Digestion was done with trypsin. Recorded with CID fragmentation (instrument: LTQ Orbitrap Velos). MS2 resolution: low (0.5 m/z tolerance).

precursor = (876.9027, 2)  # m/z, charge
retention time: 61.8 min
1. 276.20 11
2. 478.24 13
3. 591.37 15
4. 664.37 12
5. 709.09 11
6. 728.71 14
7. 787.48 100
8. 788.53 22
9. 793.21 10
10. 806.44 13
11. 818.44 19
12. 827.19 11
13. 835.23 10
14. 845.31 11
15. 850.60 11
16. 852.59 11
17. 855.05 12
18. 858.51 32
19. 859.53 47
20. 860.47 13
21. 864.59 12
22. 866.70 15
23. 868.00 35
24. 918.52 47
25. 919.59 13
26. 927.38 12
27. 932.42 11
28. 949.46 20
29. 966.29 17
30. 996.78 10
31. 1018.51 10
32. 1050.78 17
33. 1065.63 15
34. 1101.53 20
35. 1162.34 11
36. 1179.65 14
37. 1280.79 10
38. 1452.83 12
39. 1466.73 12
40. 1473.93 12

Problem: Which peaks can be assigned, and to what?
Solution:
276.20,y2
478.24,y4
591.37,y5
787.48,y7
788.53,y7 iso1
818.44,b7-17
868.00,precursor-18^2
918.52,y8
919.59,y8 iso1
949.46,b8-17
966.29,b8
1065.63,y9
1179.65,y10
1280.79,y11
1452.83,y13

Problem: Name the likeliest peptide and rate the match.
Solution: {"WNGDTNFMPVLSDTR": "99%"}

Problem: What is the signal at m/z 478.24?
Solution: m/z 478.24 is due to y4, that is, the last 4 residues (SDTR), charge 1+.